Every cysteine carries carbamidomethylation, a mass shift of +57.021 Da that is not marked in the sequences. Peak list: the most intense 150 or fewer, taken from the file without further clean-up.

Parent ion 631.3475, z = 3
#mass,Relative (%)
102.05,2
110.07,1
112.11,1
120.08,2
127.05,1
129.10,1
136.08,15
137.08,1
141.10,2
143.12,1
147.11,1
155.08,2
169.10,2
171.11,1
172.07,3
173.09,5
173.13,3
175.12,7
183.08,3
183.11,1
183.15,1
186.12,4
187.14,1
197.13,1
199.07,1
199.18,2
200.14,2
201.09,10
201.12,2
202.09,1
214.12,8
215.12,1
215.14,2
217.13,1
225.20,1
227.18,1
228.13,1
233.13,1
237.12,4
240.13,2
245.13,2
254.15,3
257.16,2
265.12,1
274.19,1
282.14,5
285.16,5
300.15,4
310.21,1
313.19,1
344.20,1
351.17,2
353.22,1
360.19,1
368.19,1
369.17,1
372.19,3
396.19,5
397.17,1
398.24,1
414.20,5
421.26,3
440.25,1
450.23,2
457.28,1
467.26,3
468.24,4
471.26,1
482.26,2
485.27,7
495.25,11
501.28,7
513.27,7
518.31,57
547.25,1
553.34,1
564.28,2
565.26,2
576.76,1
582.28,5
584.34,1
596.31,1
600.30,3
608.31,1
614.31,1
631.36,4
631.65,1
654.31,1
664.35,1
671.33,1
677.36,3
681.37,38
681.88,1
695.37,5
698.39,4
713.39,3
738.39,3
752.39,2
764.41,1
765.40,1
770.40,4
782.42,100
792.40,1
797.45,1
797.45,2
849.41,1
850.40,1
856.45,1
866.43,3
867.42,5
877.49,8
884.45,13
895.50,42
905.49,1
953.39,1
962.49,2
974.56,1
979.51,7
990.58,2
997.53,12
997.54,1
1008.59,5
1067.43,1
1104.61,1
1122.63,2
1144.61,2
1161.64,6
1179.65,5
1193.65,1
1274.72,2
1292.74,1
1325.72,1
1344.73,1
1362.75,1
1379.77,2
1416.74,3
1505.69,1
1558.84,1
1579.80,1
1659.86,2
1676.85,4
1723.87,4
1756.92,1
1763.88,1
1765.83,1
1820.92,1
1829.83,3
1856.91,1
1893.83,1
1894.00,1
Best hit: EAVNVSLGNLLTYPFVR - 99%
Modified residues: none
Elemental formula: C87H138N22O25
Theoretical neutral mass: 1891.0203 Da
Bond coverage: 15 of 16
Measured neutral mass: 1891.021 Da
Identified fragments: y1 (175.12); y2 (274.19); y3 (421.26); y4 (518.31); y5 (681.37); y6 (782.42); y7 (895.50); y8 (1008.59); y9 (1122.63); y10 (1179.65); y11 (1292.74); y12 (1379.77); b2 (201.09); b3 (300.15); b4 (414.20); b5 (513.27); b6 (600.30); b7 (713.39); b8 (770.40); b9 (884.45); b10 (997.53); y2-17 (257.16); y4-17 (501.28); y5-17 (664.35); y6-18 (764.41); y6-17 (765.40); y7-18 (877.49); y8-18 (990.58); y9-18 (1104.61); y10-18 (1161.64); y11-18 (1274.72); y12-17 (1362.75); b2-18 (183.08); b3-18 (282.14); b4-18 (396.19); b4-17 (397.17); b5-18 (495.25); b6-18 (582.28); b7-18 (695.37); b8-18 (752.39); b9-18 (866.43); b9-17 (867.42); b10-18 (979.51); b12-18 (1193.65); a1 (102.05); a2 (173.09); a5 (485.27); a9 (856.45); AV-28 internal (143.12); AV internal (171.11); GN internal (172.07); SL-28 internal (173.13); SL-18 internal (183.11); VN-28 internal (186.12); LT-28 internal (187.14); LT-18 internal (197.13); LL-28 internal (199.18); NL-28 internal (200.14); SL internal (201.12); VN internal (214.12); LT internal (215.14); PF-28 internal (217.13); LL internal (227.18); NL internal (228.13); TY-28 internal (237.12); PF internal (245.13); TY internal (265.12); AVN internal (285.16); VNV internal (313.19); PFV internal (344.20); SLGN internal (372.19); LGNL internal (398.24); Imm-F (120.08); Imm-Y (136.08); Imm-Y M+1 (137.08); b2 M+1 (202.09); VN internal M+1 (215.12)

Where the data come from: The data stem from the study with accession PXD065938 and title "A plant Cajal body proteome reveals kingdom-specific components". Origin (species): Nicotiana benthamiana. Enzyme: trypsin. Fragment peaks have been charge-reduced to 1+ wherever their charge could be determined.